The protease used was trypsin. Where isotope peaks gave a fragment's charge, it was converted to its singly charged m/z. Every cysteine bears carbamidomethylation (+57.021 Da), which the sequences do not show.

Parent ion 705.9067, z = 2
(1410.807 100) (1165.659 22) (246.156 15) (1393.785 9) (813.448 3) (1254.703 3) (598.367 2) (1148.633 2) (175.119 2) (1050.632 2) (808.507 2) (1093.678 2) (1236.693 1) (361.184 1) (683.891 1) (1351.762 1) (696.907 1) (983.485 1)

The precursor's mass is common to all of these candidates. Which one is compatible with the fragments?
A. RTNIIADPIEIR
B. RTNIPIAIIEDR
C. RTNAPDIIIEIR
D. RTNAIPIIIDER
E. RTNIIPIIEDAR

E, sequence RTNIIPIIEDAR.

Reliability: 0.99
Assignments:
y1 175.12
y2 246.16
y3 361.18
b5 598.37
prec-18^2+ 696.91
b7 808.51
y7 813.45
b9 1050.63
b10-17 1148.63
b10 1165.66
b11 1236.69
y11 1254.70
prec 1410.81